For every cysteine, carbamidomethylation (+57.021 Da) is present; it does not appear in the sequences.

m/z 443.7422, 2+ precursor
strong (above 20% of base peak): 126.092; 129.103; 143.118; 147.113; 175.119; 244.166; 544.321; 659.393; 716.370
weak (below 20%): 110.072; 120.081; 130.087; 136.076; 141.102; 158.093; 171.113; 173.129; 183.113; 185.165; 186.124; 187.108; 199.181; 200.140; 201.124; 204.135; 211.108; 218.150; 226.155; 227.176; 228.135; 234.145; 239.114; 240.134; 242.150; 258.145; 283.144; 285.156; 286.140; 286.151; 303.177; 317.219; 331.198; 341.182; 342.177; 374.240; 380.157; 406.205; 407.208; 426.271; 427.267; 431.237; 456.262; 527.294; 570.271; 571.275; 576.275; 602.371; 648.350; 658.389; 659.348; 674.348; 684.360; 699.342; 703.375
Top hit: AVGDLQQR
Estimated confidence: 0.99
Elemental formula: C36H63N13O13 | Calculated monoisotopic mass: 885.4668 Da | Mass error: +3.4 ppm | Share of listed intensity explained: 43% | Backbone bonds with an ion: 6 of 7 | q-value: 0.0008 | Protein match: Envoplakin (Evpl, Q9D952) | Residues: 391-398 | Order taken from the database: A1-V2
Annotated peaks:
  143.118 a2
  158.093 y1-NH3
  171.113 b2
  175.119 y1
  200.140 a3
  228.135 b3
  242.150 int. LQ
  286.140 int. GDL
  286.151 y2-NH3
  303.177 y2
  431.237 y3
  527.294 y4-NH3
  544.321 y4
  659.348 y5
  699.342 y6-NH3
  716.370 y6

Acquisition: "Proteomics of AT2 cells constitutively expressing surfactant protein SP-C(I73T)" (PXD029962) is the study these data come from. Organism(s): Mus musculus. Proteomic comparison of isolated lung alveolar type 2 cells from postnatal day 21 mice. Mice carry the surfactant protein C I73T knock-in mutation, with or without AT2-specific Emc3 deletion, and are compared with controls. The aim is to see how Emc3 loss changes the proteome altered by the mutation. Conditions of this sample: strain: C57BL/6J; material: isolated lung alveolar type 2 cells; genotype: wild type (WT/CreERT). Protein cleavage by trypsin. Instrument used: Q Exactive HF. Fragmentation used: HCD.